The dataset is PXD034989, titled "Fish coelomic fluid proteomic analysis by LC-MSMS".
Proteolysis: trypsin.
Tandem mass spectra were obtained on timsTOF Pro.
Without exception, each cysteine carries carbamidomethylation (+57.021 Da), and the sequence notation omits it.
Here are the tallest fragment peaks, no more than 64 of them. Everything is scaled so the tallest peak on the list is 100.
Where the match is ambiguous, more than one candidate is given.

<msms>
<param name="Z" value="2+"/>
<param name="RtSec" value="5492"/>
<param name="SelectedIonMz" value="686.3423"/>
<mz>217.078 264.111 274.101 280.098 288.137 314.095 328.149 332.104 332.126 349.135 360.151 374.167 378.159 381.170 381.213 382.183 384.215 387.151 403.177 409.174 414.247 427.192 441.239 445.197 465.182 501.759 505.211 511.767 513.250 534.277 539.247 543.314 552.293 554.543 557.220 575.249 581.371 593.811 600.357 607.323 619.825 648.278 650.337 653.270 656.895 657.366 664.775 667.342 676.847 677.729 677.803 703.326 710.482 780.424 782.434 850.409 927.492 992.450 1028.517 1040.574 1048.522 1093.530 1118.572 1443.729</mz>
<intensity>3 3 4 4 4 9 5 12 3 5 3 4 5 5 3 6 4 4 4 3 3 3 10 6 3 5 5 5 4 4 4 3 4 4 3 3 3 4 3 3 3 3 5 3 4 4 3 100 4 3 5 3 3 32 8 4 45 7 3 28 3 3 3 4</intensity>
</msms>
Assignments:
ion	m/z
b3-H2O	314.095
b3	332.104
internal PEF	374.167
y10-H2O^2	619.825
y5	667.342
y6	780.424
y7	927.492
y8	1040.574
Top candidate: DSELFLPEFFK
ID confidence: 90%
PTMs: none
Monoisotopic mass: 1370.6758 Da
Mass error: -4.2 ppm
Explained intensity: 51%
Backbone bonds with an ion: 4 of 10
Protein match: Potassium channel tetramerisation domain containing 12.2 (A0A8C9XMJ7)
Position in protein: 80-90
Observed mass: 1370.670 Da